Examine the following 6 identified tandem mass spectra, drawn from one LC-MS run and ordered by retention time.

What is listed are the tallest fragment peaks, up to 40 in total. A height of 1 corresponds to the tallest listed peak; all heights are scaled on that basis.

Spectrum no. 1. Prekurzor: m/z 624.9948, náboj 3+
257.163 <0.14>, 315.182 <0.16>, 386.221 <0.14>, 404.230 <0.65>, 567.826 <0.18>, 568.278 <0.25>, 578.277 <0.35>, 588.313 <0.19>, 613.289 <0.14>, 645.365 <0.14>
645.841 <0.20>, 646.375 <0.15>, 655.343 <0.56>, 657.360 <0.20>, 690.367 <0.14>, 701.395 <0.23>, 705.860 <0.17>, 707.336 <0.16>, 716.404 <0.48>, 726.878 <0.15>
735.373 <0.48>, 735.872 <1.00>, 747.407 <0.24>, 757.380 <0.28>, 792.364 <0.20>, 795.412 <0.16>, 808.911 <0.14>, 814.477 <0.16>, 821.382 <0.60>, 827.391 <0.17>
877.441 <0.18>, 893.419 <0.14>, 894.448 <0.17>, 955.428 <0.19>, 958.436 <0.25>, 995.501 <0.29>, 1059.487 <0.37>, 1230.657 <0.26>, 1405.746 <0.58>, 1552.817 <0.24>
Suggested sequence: AGKFPSLLTHNENM[Oxidation]VAK
Estimated confidence: near certain, 99%
Other possibilities: none close
Molecular formula: C82H133N23O25S
Matched intensity: 46%
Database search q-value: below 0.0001
Taxon: Homo sapiens
Order not fixed by the main ion series: A1-K3, P5-S6, E12-K17
Labelled peaks:
m/z 707.34: y_6
m/z 821.38: y_7
m/z 958.44: y_8
m/z 1059.49: y_9
m/z 735.37: y_13++
m/z 808.91: y_14++
m/z 257.16: b_3
m/z 404.23: b_4
m/z 588.31: b_6
m/z 701.40: b_7
m/z 814.48: b_8
m/z 757.38: y_7-CH4SO
m/z 578.28: y_10-NH3++
m/z 1405.75: y_13-CH4SO
m/z 1552.82: y_14-CH4SO
m/z 386.22: b_4-H2O

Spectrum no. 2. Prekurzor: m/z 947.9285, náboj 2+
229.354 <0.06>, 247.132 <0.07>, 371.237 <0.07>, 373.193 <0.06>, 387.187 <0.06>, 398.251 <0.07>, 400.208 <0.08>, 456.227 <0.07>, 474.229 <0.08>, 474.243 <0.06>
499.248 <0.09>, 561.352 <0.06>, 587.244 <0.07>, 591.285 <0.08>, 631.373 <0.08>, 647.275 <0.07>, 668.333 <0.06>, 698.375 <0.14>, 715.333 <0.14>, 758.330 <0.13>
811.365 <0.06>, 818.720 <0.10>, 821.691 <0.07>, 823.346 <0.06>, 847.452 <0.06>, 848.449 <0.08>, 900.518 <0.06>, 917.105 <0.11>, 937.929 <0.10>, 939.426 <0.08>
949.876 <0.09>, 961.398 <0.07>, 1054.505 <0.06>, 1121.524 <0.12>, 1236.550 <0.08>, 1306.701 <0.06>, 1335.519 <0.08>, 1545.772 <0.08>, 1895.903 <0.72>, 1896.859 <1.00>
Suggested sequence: C[Propionamide]VVTGEDGSESEATVNVK
Estimated confidence: very likely, 90%
Other possibilities: none close
Molecular formula: C76H127N21O33S
Matched intensity: 10%
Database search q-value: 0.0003
Taxon: Homo sapiens
Order not fixed by the main ion series: C1-V3, G5-E10, S11-E12, T14-K18
Labelled peaks:
m/z 631.37: y_6
m/z 847.45: y_8
m/z 373.19: b_3
m/z 474.24: b_4
m/z 1335.52: b_13
m/z 456.23: b_4-H2O
m/z 939.43: parent-NH3++

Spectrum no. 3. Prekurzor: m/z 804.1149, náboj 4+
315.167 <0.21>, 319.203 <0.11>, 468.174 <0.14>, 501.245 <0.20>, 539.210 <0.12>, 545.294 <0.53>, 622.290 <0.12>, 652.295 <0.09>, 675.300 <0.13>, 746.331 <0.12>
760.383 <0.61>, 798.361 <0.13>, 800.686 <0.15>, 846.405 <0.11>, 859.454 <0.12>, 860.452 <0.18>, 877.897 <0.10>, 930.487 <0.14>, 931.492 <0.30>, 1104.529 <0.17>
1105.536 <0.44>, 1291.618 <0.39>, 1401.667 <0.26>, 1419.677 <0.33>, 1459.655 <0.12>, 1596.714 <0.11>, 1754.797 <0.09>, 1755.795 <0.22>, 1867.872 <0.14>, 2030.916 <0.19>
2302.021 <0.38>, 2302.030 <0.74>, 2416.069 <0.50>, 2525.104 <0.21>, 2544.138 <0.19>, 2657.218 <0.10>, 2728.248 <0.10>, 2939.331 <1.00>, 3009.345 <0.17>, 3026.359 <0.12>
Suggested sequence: EGSPDALQNPC[Propionamide]YIGTHGC[Propionamide]DTNAAC[Propionamide]RPGPR
Estimated confidence: very likely, 90%
Other possibilities: none close
Molecular formula: C131H205N43O46S3
Matched intensity: 32%
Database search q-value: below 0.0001
Taxon: Homo sapiens
Order not fixed by the main ion series: E1-D5, P10-C11, G14-T15, G17-R29
Labelled peaks:
m/z 1596.71: y_14
m/z 1867.87: y_17
m/z 2030.92: y_18
m/z 2302.03: y_20
m/z 2416.07: y_21
m/z 2544.14: y_22
m/z 2657.22: y_23
m/z 2728.25: y_24
m/z 798.36: b_8
m/z 1459.66: b_13
m/z 1754.80: b_16
m/z 877.90: b_16++
m/z 3009.35: y_27-H2O
m/z 468.17: b_5-H2O
m/z 539.21: b_6-H2O
m/z 652.30: b_7-H2O
Likely interfering peptide: SVQWC[Propionamide]AVSQPEATK [z=2] - b_3 315.17, b_4 501.25, y_5 545.29, b_6 746.33, y_7 760.38, y_8 859.45, y_9 930.49

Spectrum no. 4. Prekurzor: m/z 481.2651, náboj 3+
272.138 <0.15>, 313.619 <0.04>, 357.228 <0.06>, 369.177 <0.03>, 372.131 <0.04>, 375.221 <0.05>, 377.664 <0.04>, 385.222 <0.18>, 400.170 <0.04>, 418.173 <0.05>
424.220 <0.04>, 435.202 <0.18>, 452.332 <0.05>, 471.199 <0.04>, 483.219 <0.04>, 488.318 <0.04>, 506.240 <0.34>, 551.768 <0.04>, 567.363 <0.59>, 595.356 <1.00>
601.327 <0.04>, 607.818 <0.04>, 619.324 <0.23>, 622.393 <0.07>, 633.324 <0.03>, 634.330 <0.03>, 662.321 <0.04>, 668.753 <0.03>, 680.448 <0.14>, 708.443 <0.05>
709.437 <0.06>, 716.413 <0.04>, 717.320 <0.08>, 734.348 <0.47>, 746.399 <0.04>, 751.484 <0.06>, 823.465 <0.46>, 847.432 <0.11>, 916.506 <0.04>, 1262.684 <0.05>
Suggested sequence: DRLPLLDIAC[Propionamide]NK
Estimated confidence: near certain, 99%
Other possibilities: none close
Molecular formula: C62H108N18O19S
Matched intensity: 80%
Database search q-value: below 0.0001
Taxon: Homo sapiens
Order not fixed by the main ion series: D1-R2, P4-L5, C10-K12
Labelled peaks:
m/z 435.20: y_3
m/z 506.24: y_4
m/z 619.32: y_5
m/z 734.35: y_6
m/z 847.43: y_7
m/z 424.22: y_7++
m/z 272.14: b_2
m/z 385.22: b_3
m/z 595.36: b_5
m/z 708.44: b_6
m/z 823.47: b_7
m/z 418.17: y_3-NH3
m/z 717.32: y_6-NH3
m/z 357.23: a_3
m/z 567.36: a_5
m/z 680.45: a_6

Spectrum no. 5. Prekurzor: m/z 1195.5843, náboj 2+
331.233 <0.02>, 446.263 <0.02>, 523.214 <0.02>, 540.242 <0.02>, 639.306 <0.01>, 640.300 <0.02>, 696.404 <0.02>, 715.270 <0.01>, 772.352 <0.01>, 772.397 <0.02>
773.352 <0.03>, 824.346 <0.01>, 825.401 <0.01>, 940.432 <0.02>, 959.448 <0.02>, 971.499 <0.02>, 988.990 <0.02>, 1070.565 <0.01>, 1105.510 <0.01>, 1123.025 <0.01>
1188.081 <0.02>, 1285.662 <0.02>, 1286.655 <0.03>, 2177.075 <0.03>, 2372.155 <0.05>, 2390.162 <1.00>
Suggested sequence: VNAEGSVDSVFSQVC[Propionamide]THLDALK
Estimated confidence: very likely, 90%
Other possibilities: none close
Molecular formula: C102H164N28O36S
Matched intensity: 84%
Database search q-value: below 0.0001
Taxon: Homo sapiens
Order not fixed by the main ion series: V1-N2, A3-E4, G5-D8, S9-F11, S12-Q13, C15-T16, H17-L18, A20-K22
Labelled peaks:
m/z 331.23: y_3
m/z 446.26: y_4
m/z 696.40: y_6
m/z 971.50: y_8
m/z 1070.57: y_9
m/z 1285.66: y_11
m/z 988.99: y_18++
m/z 2177.08: y_20
m/z 772.35: b_8
m/z 1105.51: b_11
m/z 540.24: b_6-H2O
m/z 639.31: b_7-H2O
m/z 640.30: b_7-NH3
m/z 940.43: b_10-H2O
m/z 2390.16: parent

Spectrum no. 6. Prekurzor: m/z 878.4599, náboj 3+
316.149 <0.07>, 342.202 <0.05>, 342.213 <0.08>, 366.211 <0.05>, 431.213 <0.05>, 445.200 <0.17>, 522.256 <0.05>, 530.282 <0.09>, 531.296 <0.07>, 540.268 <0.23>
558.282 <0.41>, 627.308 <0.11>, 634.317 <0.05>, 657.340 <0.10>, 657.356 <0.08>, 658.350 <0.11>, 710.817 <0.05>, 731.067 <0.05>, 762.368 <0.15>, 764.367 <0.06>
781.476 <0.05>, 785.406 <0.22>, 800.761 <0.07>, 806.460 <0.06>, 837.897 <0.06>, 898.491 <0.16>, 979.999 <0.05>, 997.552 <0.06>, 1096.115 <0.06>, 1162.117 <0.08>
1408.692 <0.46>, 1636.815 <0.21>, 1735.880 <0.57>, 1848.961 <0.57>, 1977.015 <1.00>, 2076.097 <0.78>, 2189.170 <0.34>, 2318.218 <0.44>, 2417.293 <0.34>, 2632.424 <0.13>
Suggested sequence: SEVELVQLVIDGVNYLIDC[Propionamide]ERR
Estimated confidence: near certain, 99%
Other possibilities: none close
Molecular formula: C114H189N31O38S
Matched intensity: 84%
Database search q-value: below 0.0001
Taxon: Homo sapiens
Order not fixed by the main ion series: S1-E2, G12-D18, C19-R22
Labelled peaks:
m/z 634.32: y_4
m/z 1408.69: y_11
m/z 762.37: y_12++
m/z 1636.82: y_13
m/z 1735.88: y_14
m/z 1848.96: y_15
m/z 1977.02: y_16
m/z 2076.10: y_17
m/z 2189.17: y_18
m/z 2318.22: y_19
m/z 2417.29: y_20
m/z 316.15: b_3
m/z 445.20: b_4
m/z 558.28: b_5
m/z 657.34: b_6
m/z 785.41: b_7
m/z 898.49: b_8
m/z 997.55: b_9
m/z 980.00: y_16-H2O++
m/z 540.27: b_5-H2O
m/z 530.28: a_5
m/z 342.20: int. VEL

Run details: The specimen is from Homo sapiens. Experimental condition: material: cerebral cortex; clinical group: Alzheimer disease; extract: sarkosyl-insoluble fraction. Protease used: trypsin. Data were collected on timsTOF Pro.